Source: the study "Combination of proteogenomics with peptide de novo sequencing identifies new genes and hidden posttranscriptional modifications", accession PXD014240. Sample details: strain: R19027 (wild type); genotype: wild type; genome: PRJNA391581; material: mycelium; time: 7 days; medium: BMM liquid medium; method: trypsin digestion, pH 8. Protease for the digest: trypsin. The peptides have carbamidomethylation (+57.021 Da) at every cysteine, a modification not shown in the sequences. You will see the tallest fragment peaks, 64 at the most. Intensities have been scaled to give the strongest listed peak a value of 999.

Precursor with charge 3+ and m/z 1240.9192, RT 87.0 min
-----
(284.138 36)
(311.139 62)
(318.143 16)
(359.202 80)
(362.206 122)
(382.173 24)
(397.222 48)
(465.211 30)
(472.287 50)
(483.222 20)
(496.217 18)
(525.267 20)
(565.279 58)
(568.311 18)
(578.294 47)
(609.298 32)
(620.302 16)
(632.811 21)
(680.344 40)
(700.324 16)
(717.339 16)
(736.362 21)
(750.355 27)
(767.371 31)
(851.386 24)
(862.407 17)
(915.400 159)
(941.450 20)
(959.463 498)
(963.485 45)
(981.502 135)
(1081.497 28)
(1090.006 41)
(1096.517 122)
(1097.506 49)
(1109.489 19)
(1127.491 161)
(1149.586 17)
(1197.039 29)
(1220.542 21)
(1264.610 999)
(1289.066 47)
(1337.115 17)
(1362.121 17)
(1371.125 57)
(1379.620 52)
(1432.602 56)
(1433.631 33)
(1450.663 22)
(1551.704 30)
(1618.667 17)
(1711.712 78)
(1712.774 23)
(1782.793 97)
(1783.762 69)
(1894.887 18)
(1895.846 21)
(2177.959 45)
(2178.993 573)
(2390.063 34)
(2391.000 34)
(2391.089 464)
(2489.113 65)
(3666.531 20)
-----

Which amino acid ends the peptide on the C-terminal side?
R, that is, arginine.

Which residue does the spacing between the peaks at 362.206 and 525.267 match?
The difference is 163.061, which corresponds to tyrosine (Y), residue mass 163.063.

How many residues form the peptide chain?
33 amino acid residues.

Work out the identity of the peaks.
y3 +PSR	359.20
y4 +L	472.29
y7 +TCE	862.41
y8 +P	959.46
y9 +H	1096.52
y11 +PA	1264.61
y11 2+	632.81
y12 +D	1379.62
y13 +A	1450.66
y14 +T	1551.70
y16 +AC	1782.79
y17 +L	1895.85
y19 +PW	2178.99
y19 2+	1090.01
y21 +PD	2391.09
b3 +TIF	362.21
b4 +Y	525.27
b9	981.50
y8-H2O	941.45
y13-NH3	1433.63
y13-NH3 2+	717.34
y14-H2O 2+	767.37
y19-NH3 2+	1081.50
y24-NH3 2+	1362.12
b5-H2O	578.29
b7-H2O	736.36
b8-NH3	851.39
b9-H2O	963.49
internal PW	284.14
internal FY	311.14
internal FYA	382.17
internal PWL	397.22
internal FYAT	483.22
internal PDPW	496.22
internal PDPWL	609.30

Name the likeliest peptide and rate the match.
{"TIFYATGNLYSVPDPWLACTADPAHPTCELPSR": 0.99}

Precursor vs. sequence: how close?
The error is -0.8 ppm, given a calculated m/z of 1240.9202.